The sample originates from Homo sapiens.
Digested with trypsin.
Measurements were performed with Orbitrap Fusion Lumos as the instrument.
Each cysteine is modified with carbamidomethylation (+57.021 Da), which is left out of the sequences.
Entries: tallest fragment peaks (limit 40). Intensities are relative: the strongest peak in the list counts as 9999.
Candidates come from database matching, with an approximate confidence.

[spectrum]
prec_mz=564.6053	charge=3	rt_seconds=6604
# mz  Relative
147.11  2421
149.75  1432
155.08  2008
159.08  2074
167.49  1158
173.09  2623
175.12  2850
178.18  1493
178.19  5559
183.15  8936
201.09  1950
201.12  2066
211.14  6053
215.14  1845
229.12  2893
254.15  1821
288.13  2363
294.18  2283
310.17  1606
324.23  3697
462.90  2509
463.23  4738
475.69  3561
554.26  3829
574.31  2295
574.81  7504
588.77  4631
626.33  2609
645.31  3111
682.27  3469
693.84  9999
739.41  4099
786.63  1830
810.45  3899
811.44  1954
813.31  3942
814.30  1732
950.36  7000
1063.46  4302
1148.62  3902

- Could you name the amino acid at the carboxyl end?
  That is arginine (R).

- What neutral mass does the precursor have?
  A neutral mass of 1690.794 Da follows from (m/z − 1.00728) × 3.

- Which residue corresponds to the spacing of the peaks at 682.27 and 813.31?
  Between the peaks lies a gap of 131.04, matching methionine (M), for which the residue mass is 131.04.

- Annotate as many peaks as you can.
  175.12 is y1 +R; 682.27 is y5; 813.31 is y6 +M; 950.36 is y7 +H; 475.69 is y7 2+; 1063.46 is y8 +L; 588.77 is y9 2+ +L; 645.31 is y10 2+ +I; 693.84 is y11 2+ +P; 462.90 is y11 3+; 159.08 is b2 +AS; 288.13 is b3-H2O; 324.23 is int PIL

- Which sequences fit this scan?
  * ASFPILLHMMCSER | confident